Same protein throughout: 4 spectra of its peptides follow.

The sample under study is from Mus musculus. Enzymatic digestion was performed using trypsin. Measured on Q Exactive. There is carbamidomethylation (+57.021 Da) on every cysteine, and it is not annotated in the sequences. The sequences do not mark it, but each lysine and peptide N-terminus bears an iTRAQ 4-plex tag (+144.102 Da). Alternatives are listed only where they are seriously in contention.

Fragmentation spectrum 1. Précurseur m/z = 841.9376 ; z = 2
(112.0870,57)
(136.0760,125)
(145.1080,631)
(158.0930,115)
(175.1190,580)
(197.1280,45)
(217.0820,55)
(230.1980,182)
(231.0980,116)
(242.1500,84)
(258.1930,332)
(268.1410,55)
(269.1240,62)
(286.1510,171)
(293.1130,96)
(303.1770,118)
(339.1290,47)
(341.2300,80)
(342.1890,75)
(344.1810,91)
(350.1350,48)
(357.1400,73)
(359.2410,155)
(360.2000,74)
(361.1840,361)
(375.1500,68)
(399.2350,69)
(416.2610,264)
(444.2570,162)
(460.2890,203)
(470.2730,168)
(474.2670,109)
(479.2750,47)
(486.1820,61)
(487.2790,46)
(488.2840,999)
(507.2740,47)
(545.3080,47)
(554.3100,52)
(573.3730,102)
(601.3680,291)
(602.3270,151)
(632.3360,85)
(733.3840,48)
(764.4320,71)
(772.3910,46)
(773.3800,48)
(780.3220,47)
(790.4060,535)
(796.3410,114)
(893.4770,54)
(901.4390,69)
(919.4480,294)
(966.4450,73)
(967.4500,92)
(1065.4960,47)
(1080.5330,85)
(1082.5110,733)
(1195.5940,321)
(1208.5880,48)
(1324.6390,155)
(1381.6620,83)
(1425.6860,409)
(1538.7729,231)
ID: ITEIYEGTSEIQR
Reliability: confident
Other candidates: nothing close
Matched peaks: 488.2840 -> b3, 1082.5110 -> y9, 145.1080 -> whole tag, 175.1190 -> y1, 790.4060 -> y7, 1425.6860 -> y12, 258.1930 -> b1, 1195.5940 -> y10, 919.4480 -> y8, 601.3680 -> b4, 416.2610 -> y3, 460.2890 -> a3, 230.1980 -> a1, 286.1510 -> y2-17, 470.2730 -> b3-18, 359.2410 -> b2, 1324.6390 -> y11, 136.0760 -> imm(Y), 303.1770 -> y2, 231.0980 -> internal-TE, 158.0930 -> y1-17, 573.3730 -> a4, 293.1130 -> internal-YE, 344.1810 -> internal-TEI, 632.3360 -> y5, 242.1500 -> internal-IQ, 341.2300 -> b2-18, 764.4320 -> b5, 399.2350 -> y3-17, 901.4390 -> y8-18, 375.1500 -> internal-EGTS, 112.0870 -> imm(R-17), 217.0820 -> internal-SE, 893.4770 -> b6, 350.1350 -> internal-YEG, 773.3800 -> y7-17, 733.3840 -> y6, 545.3080 -> y4, 772.3910 -> y7-18

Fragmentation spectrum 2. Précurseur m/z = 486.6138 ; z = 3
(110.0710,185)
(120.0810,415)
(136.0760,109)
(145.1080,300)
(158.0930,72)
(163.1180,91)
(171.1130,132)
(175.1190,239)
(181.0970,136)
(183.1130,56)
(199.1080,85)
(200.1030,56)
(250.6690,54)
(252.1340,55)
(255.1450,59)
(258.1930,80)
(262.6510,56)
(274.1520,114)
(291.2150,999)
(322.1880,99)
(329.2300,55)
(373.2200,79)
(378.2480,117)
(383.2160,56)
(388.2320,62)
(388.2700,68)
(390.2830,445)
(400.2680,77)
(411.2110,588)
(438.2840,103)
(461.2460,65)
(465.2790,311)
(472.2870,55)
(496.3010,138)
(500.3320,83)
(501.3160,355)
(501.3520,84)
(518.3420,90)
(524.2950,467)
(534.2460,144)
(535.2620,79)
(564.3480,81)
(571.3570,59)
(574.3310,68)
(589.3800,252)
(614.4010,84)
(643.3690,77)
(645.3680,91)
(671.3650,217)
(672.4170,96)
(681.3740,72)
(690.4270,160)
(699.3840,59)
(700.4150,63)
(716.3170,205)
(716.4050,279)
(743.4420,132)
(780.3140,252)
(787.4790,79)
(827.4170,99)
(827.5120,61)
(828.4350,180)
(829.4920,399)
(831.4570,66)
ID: EHLFPTAQVK
Reliability: confident
Other candidates: nothing close
Matched peaks: 291.2150 -> y1, 411.2110 -> b2, 524.2950 -> b3, 390.2830 -> y2, 120.0810 -> imm(F), 501.3160 -> y3-17, 145.1080 -> whole tag, 589.3800 -> y4, 671.3650 -> b4, 110.0710 -> imm(H), 690.4270 -> y5, 496.3010 -> a3, 181.0970 -> internal-PT-18, 171.1130 -> internal-PT-28, 274.1520 -> b1, 672.4170 -> y5-18, 518.3420 -> y3, 199.1080 -> internal-PT, 500.3320 -> y3-18, 787.4790 -> y6, 643.3690 -> a4, 262.6510 -> b3^2+, 383.2160 -> a2, 200.1030 -> internal-AQ

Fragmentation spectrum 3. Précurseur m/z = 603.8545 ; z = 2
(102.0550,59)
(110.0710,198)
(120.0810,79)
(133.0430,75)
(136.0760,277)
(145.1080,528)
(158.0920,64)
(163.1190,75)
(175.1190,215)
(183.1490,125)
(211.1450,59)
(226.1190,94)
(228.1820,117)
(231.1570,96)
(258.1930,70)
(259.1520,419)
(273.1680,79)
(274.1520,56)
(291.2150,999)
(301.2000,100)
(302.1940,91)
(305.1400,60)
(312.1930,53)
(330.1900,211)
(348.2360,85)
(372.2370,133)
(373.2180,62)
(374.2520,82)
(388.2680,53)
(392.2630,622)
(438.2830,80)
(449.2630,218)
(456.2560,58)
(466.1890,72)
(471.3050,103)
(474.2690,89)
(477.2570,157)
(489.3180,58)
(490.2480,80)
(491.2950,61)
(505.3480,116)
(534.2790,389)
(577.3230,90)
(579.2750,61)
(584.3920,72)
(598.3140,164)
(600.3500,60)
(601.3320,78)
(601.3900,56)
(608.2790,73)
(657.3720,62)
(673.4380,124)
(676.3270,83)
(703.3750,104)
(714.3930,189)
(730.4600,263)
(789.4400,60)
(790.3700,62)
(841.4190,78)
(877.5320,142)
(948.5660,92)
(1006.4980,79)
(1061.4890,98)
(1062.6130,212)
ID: NAFGAPLTK
Reliability: confident
Other candidates: nothing close
Matched peaks: 291.2150 -> y1, 392.2630 -> y2, 145.1080 -> whole tag, 259.1520 -> b1, 534.2790 -> b4, 730.4600 -> y6, 449.2630 -> a3, 330.1900 -> b2, 477.2570 -> b3, 877.5320 -> y7, 183.1490 -> internal-PL-28, 673.4380 -> y5, 505.3480 -> y3, 231.1570 -> a1, 226.1190 -> internal-GAP, 948.5660 -> y8, 302.1940 -> a2, 374.2520 -> y2-18, 120.0810 -> imm(F), 584.3920 -> y4-18, 211.1450 -> internal-PL, 312.1930 -> internal-PLT

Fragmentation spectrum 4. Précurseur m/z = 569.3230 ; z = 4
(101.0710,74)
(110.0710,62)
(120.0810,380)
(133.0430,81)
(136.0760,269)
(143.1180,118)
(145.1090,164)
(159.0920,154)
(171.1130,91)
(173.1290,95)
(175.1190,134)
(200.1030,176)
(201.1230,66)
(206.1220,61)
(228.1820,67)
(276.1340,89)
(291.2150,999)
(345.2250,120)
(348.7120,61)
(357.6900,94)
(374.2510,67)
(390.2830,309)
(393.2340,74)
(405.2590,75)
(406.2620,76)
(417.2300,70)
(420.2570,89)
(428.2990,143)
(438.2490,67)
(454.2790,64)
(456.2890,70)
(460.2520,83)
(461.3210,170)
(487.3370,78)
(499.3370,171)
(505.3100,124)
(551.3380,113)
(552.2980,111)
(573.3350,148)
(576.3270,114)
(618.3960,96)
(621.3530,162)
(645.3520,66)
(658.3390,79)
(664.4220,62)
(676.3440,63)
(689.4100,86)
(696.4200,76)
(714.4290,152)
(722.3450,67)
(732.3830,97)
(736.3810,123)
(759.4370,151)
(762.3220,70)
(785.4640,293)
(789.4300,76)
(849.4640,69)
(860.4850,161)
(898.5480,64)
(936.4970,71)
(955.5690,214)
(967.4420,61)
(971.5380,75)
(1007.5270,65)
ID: IGIASQALGIAQASLDCAVK
Reliability: confident
Other candidates: nothing close
Matched peaks: 291.2150 -> y1, 390.2830 -> y2, 785.4640 -> b7, 955.5690 -> b9, 499.3370 -> b4, 461.3210 -> y3, 145.1090 -> whole tag, 621.3530 -> y4, 714.4290 -> b6, 428.2990 -> b3, 736.3810 -> y5, 133.0430 -> imm(C(cam)), 696.4200 -> b6-18, 971.5380 -> y18-18^2+, 101.0710 -> imm(Q), 936.4970 -> y7, 849.4640 -> y6, 1007.5270 -> y8, 898.5480 -> b8

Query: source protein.
Short-chain specific acyl-CoA dehydrogenase, mitochondrial (Acads, Q07417).

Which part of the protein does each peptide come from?
EHLFPTAQVK (63-72), IGIASQALGIAQASLDCAVK (273-292), NAFGAPLTK (298-306), ITEIYEGTSEIQR (387-399).

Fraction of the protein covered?
52 of the 412 residues, or 13%.